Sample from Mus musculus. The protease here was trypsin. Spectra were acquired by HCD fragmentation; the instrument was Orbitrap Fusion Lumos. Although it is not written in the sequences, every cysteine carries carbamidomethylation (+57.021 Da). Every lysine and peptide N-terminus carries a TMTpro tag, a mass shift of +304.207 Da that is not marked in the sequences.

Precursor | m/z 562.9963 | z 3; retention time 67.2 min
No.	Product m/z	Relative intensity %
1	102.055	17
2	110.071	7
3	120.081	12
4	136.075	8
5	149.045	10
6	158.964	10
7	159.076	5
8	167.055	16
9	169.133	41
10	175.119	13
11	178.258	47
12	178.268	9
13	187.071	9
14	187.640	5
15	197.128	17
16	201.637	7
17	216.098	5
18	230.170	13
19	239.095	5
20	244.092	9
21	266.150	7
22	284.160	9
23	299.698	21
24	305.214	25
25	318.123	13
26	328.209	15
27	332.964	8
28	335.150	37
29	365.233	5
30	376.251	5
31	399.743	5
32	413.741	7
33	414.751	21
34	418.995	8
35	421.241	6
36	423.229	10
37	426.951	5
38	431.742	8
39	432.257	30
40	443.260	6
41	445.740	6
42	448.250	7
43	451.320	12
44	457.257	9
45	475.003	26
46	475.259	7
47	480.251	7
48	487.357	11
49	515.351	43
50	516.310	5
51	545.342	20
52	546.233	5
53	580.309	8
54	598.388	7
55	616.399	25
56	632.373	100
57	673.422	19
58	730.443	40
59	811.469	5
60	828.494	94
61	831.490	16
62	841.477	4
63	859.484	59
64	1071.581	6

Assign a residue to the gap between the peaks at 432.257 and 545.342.
Measured gap 113.085 versus residue mass 113.084: a match to leucine or isoleucine (L/I).

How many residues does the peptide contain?
Length: 14 residues.

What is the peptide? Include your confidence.
  PLTGGEPVSLGSLR - 99%

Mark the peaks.
175.119: y1
432.257: y4
545.342: y5
632.373: y6
828.494: y8
414.751: y8(2+)
1071.581: y11
515.351: b2
616.399: b3
673.422: b4
730.443: b5
859.484: b6
811.469: y8-NH3
598.388: b3-H2O
841.477: b6-H2O
487.357: a2
831.490: a6
159.076: TG internal
169.133: PV-CO internal
187.071: GE internal
197.128: PV internal
216.098: TGG internal
244.092: GGE internal
266.150: PVS-H2O internal
284.160: PVS internal
102.055: E immonium
305.214: tag ion